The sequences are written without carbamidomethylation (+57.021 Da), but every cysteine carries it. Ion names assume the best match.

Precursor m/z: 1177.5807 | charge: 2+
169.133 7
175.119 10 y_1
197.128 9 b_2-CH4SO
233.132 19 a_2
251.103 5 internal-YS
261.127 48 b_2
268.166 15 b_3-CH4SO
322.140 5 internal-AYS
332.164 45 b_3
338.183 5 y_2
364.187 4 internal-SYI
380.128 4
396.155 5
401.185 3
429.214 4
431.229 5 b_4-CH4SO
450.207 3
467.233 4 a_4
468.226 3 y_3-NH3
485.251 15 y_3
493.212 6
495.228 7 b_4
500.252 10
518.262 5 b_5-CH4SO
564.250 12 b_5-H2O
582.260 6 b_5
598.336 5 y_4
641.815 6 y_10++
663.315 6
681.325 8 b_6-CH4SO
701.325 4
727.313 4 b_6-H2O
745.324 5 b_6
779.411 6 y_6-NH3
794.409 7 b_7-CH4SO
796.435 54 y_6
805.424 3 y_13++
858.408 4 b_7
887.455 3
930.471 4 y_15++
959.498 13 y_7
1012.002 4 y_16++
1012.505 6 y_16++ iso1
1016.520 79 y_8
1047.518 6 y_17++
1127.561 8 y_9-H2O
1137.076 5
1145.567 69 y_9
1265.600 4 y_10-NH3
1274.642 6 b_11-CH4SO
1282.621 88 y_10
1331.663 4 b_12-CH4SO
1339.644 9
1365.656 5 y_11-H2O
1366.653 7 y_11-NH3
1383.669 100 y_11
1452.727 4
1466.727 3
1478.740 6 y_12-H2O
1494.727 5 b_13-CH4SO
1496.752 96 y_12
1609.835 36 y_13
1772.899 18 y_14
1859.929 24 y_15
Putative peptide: M[Oxidation]LAYSYILTHEGYPTIFYR (99%)
Mods: oxidation on M1 | Chemical formula: C112H160N24O30S | Precursor error: +0.7 ppm | Matched intensity: 92% | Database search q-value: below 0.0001 | Protein match: Candidate alpha amylase Glycoside hydrolase family 13 (Fjoh_1948, A5FII4) | Location: 353-371 | Protein's organism: Flavobacterium johnsoniae | Precursor neutral mass: 2353.147 Da | Residues the ladder does not order: M1-L2, P14-T15

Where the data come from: Sample from Flavobacterium johnsoniae UW101. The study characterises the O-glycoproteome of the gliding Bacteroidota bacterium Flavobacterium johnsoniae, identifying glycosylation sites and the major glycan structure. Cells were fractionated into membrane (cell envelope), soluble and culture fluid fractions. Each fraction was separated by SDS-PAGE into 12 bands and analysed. Sample conditions: strain: UW101; extract: SDS-PAGE gel bands, trypsin digest. The digesting enzyme was trypsin. Mass spectrometer used: Orbitrap Fusion Lumos.